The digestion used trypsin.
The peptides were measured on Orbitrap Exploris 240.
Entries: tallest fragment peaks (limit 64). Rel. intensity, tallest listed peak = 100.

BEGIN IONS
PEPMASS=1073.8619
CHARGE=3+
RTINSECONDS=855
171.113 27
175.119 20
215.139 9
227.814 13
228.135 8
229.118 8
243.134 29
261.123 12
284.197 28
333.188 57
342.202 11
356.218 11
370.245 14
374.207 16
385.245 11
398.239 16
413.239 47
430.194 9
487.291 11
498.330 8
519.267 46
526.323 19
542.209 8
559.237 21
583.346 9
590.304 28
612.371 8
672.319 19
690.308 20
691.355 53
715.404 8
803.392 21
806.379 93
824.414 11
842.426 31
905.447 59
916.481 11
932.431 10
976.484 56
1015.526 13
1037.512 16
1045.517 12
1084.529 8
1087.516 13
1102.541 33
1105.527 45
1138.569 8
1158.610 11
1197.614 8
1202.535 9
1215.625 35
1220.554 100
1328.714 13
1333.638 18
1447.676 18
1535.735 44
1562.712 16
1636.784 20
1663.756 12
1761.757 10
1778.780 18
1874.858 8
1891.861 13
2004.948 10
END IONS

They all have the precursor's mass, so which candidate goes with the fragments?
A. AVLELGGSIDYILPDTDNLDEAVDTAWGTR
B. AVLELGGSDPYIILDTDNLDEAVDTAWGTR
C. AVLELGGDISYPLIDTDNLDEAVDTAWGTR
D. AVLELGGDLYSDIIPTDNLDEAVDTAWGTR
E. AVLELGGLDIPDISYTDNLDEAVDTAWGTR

Answer B: AVLELGGSDPYIILDTDNLDEAVDTAWGTR.

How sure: confident, 99%
Explained peaks:
- 175.119: y1
- 333.188: y3
- 519.267: y4
- 590.304: y5
- 691.355: y6
- 806.379: y7
- 905.447: y8
- 976.484: y9
- 1105.527: y10
- 1220.554: y11
- 1333.638: y12
- 1447.676: y13
- 1562.712: y14
- 1663.756: y15
- 1778.780: y16
- 1891.861: y17
- 2004.948: y18
- 171.113: b2
- 284.197: b3
- 413.239: b4
- 526.323: b5
- 583.346: b6
- 842.426: b9
- 1102.541: b11
- 1215.625: b12
- 1328.714: b13
- 1087.516: y10-H2O
- 1202.535: y11-H2O
- 1761.757: y16-NH3
- 824.414: b9-H2O
- 1084.529: b11-H2O
- 1197.614: b12-H2O
- 385.245: a4
- 498.330: a5
- 215.139: int(LE-CO)
- 228.135: int(NL)
- 229.118: int(LD)
- 243.134: int(LE)
- 261.123: int(PY)
- 342.202: int(VLE)
- 356.218: int(LEL)
- 374.207: int(PYI)
- 487.291: int(PYII)
- 715.404: int(PYIILD)